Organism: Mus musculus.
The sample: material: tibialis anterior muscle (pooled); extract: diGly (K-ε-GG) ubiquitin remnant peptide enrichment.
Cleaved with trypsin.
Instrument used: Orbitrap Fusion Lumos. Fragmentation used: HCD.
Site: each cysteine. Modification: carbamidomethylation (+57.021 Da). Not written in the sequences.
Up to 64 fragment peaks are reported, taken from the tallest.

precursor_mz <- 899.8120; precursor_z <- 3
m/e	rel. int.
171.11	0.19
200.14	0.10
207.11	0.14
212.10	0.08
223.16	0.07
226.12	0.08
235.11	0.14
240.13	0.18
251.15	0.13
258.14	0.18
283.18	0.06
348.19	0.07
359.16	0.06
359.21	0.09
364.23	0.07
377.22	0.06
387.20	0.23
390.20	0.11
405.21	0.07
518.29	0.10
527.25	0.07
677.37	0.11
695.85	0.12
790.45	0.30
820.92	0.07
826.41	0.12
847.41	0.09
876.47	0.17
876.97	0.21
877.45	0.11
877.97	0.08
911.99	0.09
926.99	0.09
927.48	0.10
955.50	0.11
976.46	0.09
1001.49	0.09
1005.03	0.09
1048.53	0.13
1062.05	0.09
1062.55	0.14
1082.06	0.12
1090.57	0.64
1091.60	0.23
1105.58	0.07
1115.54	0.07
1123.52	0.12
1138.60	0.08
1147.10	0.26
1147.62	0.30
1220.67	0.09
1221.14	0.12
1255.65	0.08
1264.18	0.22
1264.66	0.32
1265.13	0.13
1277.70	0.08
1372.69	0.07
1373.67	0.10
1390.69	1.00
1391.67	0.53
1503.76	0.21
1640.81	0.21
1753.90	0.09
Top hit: AVSFIGNGVVIHLPGLFEEAEKNEK
ID confidence: 99%
PTMs: none | Elemental formula: C123H193N31O37 | Calculated mass: 2696.4174 Da | Intensity explained: 61% | Backbone bonds with an ion: 16 of 24 | Source protein: Adenylosuccinate synthetase isozyme 1 (Adss1, P28650) | Residues: 94-118 | Residues whose order the peaks leave open: A1-V2, G8-V9, P14-L16, E19-E21, N23-K25
Interpreted peaks: 1390.69 is y12, 1090.57 is b21(2+), 1147.10 is y21(2+), 387.20 is b4-H2O, 1264.18 is y23(2+), 1640.81 is y14, 1503.76 is y13, 171.11 is b2, 258.14 is b3, 240.13 is b3-H2O, 1062.55 is y19(2+) M+1, 235.11 is int(SF), 207.11 is int(SF-CO), 251.15 is int(IH), 1123.52 is y9, 695.85 is y12(2+), 1082.06 is b21-NH3(2+), 390.20 is y3, 877.45 is y15(2+), 927.48 is b10-NH3, 1373.67 is y12-NH3, 518.29 is b5, 847.41 is y7, 1005.03 is y18(2+), 926.99 is y16(2+), 1062.05 is y19(2+), 1753.90 is y15, 976.46 is y8, 1220.67 is y22(2+), 1138.60 is y21-NH3(2+), 1255.65 is y23-NH3(2+), 405.21 is b4, 1372.69 is y12-H2O, 820.92 is y14(2+), 348.19 is int(SFI), 364.23 is int(IHL), 223.16 is int(IH-CO), 377.22 is a4